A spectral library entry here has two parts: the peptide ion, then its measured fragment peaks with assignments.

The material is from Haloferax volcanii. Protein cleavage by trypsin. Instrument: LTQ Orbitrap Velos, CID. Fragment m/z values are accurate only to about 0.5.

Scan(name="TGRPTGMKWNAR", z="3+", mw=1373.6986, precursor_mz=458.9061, peak_list={313.4: 1591, 346.3: 801, 360.3: (1943, "y3"), 387.3: 779, 409.2: 714, 410.1: 1865, 413.3: 843, 418.3: 862, 422.8: 1348, 424.1: 773, 425.6: 1141, 426.6: 1647, 427.6: 1338, 429.5: 773, 434.6: 1242, 440.8: 1146, 500.0: 707, 508.3: (803, "b9(2+)"), 509.0: 1360, 513.6: (1108, "b5"), 520.7: 776, 522.6: 1077, 523.3: 695, 525.8: 736, 531.0: (1737, "y9(2+)"), 544.6: 740, 546.4: (10000, "y4"), 547.4: (3608, "y4 M+1"), 553.6: 787, 557.2: 803, 570.5: (1176, "b6"), 571.6: 794, 572.6: 865, 579.2: 697, 613.0: 746, 637.6: (829, "y11(2+)"), 673.5: 961, 674.5: (925, "y5"), 701.5: (3564, "b7"), 702.5: (1039, "b7 M+1")})
Confidence: 0.99